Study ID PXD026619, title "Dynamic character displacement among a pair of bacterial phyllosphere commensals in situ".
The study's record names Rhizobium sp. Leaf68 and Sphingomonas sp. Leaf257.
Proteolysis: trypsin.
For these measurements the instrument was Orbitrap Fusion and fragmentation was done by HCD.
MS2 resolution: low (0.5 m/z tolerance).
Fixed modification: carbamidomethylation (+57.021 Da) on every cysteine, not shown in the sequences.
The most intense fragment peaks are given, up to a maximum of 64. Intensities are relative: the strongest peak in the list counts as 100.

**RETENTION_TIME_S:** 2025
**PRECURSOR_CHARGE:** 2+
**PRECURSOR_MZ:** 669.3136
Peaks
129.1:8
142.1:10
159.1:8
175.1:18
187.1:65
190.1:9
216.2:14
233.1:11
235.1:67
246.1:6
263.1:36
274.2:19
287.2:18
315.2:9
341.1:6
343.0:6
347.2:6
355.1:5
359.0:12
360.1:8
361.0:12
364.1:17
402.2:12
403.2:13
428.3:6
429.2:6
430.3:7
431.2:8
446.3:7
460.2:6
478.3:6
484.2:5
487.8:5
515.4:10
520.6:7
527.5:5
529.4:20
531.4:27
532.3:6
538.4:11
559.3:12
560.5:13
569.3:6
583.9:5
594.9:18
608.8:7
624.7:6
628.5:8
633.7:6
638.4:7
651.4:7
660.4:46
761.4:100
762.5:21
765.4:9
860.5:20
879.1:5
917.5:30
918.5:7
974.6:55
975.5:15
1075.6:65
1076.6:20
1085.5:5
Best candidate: MMTGGVTEQEVR
Probability correct: 99%
Molecular formula: C53H92N16O20S2; Monoisotopic mass: 1336.6115 Da; Bonds covered: 9 of 11; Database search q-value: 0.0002; From protein: Carbamoyl phosphate synthase large chain (carB, A0A7Y7QRS0); Neutral mass: 1336.613 Da; Order taken from the database: T7-E8
Fragment ions:
y1: 175.1
a2: 235.1
b2-NH3: 246.1
b2: 263.1
y2: 274.2
b3-NH3: 347.2
b3: 364.1
y3: 403.2
b5-H2O: 460.2
b5: 478.3
y9++: 487.8
y10-H2O++: 529.4
y4: 531.4
y4 M+1: 532.3
y10++: 538.4
b6-H2O: 559.3
y11-H2O++: 594.9
y6: 761.4
y6 M+1: 762.5
y7: 860.5
y8: 917.5
y9: 974.6
y9 M+1: 975.5
y10: 1075.6
y10 M+1: 1076.6